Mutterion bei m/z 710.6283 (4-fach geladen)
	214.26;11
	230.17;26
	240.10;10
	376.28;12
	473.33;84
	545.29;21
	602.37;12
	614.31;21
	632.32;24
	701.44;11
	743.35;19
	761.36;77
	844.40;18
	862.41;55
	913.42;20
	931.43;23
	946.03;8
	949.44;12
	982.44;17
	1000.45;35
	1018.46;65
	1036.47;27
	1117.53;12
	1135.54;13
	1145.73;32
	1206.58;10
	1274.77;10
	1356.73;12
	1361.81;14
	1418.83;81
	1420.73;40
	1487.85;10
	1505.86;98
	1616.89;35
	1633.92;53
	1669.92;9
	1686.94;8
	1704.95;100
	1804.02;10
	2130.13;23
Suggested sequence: [TMT6plex]-SNNSETSSVAQSGSESK[TMT6plex]VEPK[TMT6plex]
Chance of being right: 0.99
Other contenders: nothing close
Modified residues: a TMT 6/10/11-plex tag on the N-terminus, a TMT 6/10/11-plex tag on K17 and a TMT 6/10/11-plex tag on K21
Elemental formula: C109[13C]12H202N29[15N]3O45
Calculated monoisotopic mass: 2838.4815 Da
Precursor mass error: +0.9 ppm
Share of listed intensity explained: 85%
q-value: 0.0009
Observed mass: 2838.484 Da
Annotation: [(230.17, "intact tag"), (376.28, "y1"), (473.33, "y2"), (545.29, "b3"), (602.37, "y3"), (614.31, "b4-18"), (632.32, "b4"), (701.44, "y4"), (743.35, "b5-18"), (761.36, "b5"), (844.40, "b6-18"), (862.41, "b6"), (931.43, "b7-18"), (946.03, "y14(2+)"), (949.44, "b7"), (1018.46, "b8-18"), (1036.47, "b8"), (1117.53, "b9-18"), (1135.54, "b9"), (1145.73, "y6"), (1206.58, "b10"), (1274.77, "y7"), (1361.81, "y8"), (1418.83, "y9"), (1487.85, "y10-18"), (1505.86, "y10"), (1616.89, "y11-17"), (1633.92, "y11"), (1686.94, "y12-18"), (1704.95, "y12"), (1804.02, "y13")]

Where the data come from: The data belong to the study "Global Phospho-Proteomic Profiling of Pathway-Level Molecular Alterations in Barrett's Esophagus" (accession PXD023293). Source species: Homo sapiens. The sample: material: esophageal biopsy; multiplexed: Barrett's esophagus, paired adjacent normal and non-Barrett's control biopsies. Peptides were generated by digestion with trypsin. The data come from Q Exactive HF-X. These are deconvoluted peaks, so an ion of higher charge, the precursor included, can appear at its 1+ m/z.